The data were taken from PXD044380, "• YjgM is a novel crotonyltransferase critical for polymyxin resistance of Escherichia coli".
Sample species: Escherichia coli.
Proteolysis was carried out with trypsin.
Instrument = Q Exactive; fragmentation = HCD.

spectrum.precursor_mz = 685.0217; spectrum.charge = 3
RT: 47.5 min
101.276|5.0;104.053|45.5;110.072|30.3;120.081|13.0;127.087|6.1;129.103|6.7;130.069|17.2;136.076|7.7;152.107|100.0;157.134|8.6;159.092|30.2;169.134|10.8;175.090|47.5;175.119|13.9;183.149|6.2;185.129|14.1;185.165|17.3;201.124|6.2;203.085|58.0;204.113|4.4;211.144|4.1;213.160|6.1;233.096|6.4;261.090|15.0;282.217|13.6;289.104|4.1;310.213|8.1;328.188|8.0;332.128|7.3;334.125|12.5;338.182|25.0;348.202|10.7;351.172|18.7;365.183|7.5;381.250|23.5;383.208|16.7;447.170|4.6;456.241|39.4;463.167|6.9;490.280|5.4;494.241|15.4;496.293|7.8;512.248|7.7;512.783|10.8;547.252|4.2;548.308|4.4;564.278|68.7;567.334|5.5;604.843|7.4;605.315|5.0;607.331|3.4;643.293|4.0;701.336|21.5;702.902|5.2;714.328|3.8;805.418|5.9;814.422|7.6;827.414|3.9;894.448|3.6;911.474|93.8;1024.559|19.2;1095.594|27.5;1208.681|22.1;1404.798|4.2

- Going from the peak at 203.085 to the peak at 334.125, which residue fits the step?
  They sit 131.040 apart, and that matches methionine (M) (residue mass 131.040).

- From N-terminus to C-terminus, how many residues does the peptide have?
  Residue count: 16.

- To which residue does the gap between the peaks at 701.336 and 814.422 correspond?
  A residue mass of 113.084, that of leucine or isoleucine (L/I), matches the observed gap of 113.086.

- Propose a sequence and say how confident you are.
  MAMEWK(+68.03)LALPLHPEYR, very high

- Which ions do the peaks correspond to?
  immonium M at 104.053, immonium H at 110.072, immonium Y at 136.076, internal LA-CO at 157.134, immonium W at 159.092, a(2) at 175.090, y(1) at 175.119, internal LP-CO at 183.149, internal LA at 185.129, b(2) at 203.085, internal LP at 211.144, internal ME-CO at 233.096, internal ME at 261.090, internal K(+68.03)L-CO at 282.217, internal K(+68.03)L at 310.213, internal AME at 332.128, b(3) at 334.125, y(2) at 338.182, internal PLH at 348.202, y(5) 2+ at 351.172, internal K(+68.03)LA at 381.250, internal WK(+68.03) at 383.208, internal MEW at 447.170, y(7) 2+ at 456.241, b(4) at 463.167, internal EWK(+68.03)-H2O at 494.241, internal WK(+68.03)L at 496.293, internal EWK(+68.03) at 512.248, y(8) 2+ at 512.783, y(4)-NH3 at 547.252, y(4) at 564.278, y(10) 2+ at 604.843, internal MEWK(+68.03) at 643.293, y(5) at 701.336, y(11) 2+ at 702.902, y(6) at 814.422, y(7)-NH3 at 894.448, y(7) at 911.474, y(8) at 1024.559, y(9) at 1095.594, y(10) at 1208.681, y(11) at 1404.798

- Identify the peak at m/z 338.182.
  m/z 338.182 corresponds to y(2), i.e. the last 2 residues (YR), charge 1+.

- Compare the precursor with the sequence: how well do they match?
  With a calculated m/z of 685.0181, the error comes to +5.2 ppm.

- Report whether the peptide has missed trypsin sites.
  No missed cleavages.

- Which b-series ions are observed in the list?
  b2, b3 and b4.